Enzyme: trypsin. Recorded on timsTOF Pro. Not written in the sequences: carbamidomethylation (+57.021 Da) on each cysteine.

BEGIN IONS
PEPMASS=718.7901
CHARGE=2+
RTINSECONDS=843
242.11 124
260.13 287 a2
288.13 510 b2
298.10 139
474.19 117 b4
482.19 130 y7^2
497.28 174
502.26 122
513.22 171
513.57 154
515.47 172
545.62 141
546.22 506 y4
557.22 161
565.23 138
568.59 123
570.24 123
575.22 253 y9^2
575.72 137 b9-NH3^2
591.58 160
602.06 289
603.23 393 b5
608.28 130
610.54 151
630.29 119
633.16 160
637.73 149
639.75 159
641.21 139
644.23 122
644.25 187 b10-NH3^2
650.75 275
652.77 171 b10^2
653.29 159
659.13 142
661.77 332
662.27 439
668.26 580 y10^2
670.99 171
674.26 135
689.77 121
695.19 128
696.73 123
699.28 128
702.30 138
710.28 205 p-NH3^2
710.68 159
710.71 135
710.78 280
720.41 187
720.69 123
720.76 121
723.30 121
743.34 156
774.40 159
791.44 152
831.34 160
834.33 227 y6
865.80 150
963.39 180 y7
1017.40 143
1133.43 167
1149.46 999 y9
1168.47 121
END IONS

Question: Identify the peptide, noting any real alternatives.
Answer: TWADECKFEHN - 0.99